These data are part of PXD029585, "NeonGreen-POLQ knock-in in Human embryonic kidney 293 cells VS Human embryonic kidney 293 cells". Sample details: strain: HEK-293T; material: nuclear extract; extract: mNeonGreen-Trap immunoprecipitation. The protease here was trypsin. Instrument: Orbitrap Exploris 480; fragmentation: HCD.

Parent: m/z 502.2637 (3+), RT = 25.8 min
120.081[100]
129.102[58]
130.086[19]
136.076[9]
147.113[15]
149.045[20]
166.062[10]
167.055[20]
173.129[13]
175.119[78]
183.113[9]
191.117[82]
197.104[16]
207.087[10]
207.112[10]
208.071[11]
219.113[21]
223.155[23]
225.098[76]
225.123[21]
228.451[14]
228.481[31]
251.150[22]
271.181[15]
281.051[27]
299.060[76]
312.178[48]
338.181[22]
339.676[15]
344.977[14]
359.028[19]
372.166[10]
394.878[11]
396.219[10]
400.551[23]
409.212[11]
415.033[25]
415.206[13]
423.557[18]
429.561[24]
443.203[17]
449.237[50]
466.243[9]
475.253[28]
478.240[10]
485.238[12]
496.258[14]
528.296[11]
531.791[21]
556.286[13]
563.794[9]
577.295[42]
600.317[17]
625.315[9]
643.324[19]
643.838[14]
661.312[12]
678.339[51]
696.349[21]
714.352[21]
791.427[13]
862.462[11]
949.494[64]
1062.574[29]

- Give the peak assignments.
  120.081,imm(F)
175.119,y(1)
191.117,a(2)
197.104,int(SH-28)
207.087,int(SH-18)
219.113,b(2)
223.155,int(HI-28)
225.098,int(SH)
225.123,y(3)^2
251.150,int(HI)
312.178,y(2)
338.181,int(SHI)
339.676,y(5)^2
372.166,int(FSH)
396.219,y(6)^2
400.551,y(10)^3
415.206,a(4)
429.561,y(11)^3
443.203,b(4)
449.237,y(3)
466.243,y(8)-18^2
475.253,y(8)^2
496.258,parent-18^3
528.296,a(5)
531.791,y(9)^2
556.286,b(5)
577.295,y(4)
600.317,y(10)^2
625.315,b(6)-18
643.324,b(6)
643.838,y(11)^2
661.312,y(5)-17
678.339,y(5)
696.349,b(7)-18
714.352,b(7)
791.427,y(6)
862.462,y(7)
949.494,y(8)
1062.574,y(9)

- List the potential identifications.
  AFSHISALTQHHR (0.99)